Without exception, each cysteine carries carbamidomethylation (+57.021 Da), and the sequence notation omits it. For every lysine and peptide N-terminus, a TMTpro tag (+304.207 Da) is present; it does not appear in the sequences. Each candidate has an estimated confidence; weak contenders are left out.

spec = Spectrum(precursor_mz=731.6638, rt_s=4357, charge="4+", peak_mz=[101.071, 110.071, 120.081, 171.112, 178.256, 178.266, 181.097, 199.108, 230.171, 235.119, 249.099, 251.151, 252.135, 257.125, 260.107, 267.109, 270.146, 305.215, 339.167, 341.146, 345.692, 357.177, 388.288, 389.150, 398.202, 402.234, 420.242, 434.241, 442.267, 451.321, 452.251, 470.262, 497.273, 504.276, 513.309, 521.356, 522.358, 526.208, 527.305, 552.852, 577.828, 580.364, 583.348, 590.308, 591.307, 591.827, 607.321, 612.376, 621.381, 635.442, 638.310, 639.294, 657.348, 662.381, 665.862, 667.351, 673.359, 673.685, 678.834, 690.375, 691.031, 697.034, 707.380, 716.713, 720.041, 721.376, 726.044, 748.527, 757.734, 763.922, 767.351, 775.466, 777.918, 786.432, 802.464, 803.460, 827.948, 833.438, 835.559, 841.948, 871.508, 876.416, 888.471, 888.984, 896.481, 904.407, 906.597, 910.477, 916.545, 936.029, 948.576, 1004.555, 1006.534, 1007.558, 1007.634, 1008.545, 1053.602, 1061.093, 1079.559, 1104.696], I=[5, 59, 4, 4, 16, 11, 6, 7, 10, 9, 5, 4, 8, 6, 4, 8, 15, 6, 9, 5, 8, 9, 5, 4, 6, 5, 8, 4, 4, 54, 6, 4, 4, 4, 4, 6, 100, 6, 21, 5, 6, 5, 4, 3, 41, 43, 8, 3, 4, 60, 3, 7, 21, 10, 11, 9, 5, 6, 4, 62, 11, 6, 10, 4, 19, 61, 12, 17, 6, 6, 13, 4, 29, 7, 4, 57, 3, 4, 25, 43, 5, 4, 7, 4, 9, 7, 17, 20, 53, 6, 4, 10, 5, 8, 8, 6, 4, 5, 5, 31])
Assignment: DGNVLLHEMQIQHPTASLIAK - 0.80; else DGNVLLHEMQIQHPTASIIAK - 0.15
Measured neutral mass: 2922.626 Da
Fragment annotation (first sequence):
| m/z | ion |
|---|---|
| 451.321 | y1 |
| 522.358 | y2 |
| 635.442 | y3 |
| 748.527 | y4 |
| 835.559 | y5 |
| 906.597 | y6 |
| 1007.634 | y7 |
| 1104.696 | y8 |
| 552.852 | y8(2+) |
| 621.381 | y9(2+) |
| 871.508 | y13(2+) |
| 936.029 | y14(2+) |
| 1004.555 | y15(2+) |
| 1061.093 | y16(2+) |
| 420.242 | b1 |
| 591.307 | b3 |
| 690.375 | b4 |
| 803.460 | b5 |
| 916.545 | b6 |
| 1053.602 | b7 |
| 527.305 | b7(2+) |
| 591.827 | b8(2+) |
| 657.348 | b9(2+) |
| 721.376 | b10(2+) |
| 777.918 | b11(2+) |
| 841.948 | b12(2+) |
| 910.477 | b13(2+) |
| 607.321 | b13(3+) |
| 673.359 | b15(3+) |
| 697.034 | b16(3+) |
| 726.044 | b17(3+) |
| 612.376 | y9-H2O(2+) |
| 786.432 | b5-NH3 |
| 833.438 | b12-NH3(2+) |
| 1079.559 | b17-H2O(2+) |
| 662.381 | a4 |
| 775.466 | a5 |
| 171.112 | internal-PT-CO |
| 181.097 | internal-PT-H2O |
| 199.108 | internal-PT |
| 235.119 | internal-HP |
| 249.099 | internal-HE-H2O |
| 251.151 | internal-LH |
| 252.135 | internal-PTA-H2O |
| 260.107 | internal-MQ |
| 267.109 | internal-HE |
| 270.146 | internal-PTA |
| 357.177 | internal-PTAS |
| 389.150 | internal-EMQ |
| 470.262 | internal-PTASL |
| 526.208 | internal-HEMQ |
| 583.348 | internal-PTASLI |
| 101.071 | imm. Q |
| 110.071 | imm. H |
| 305.215 | cleaved tag |

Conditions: Taxonomy: Mus musculus. Sample details: material: heart. Proteolysis: trypsin. Instrument = Orbitrap Fusion Lumos; fragmentation = HCD.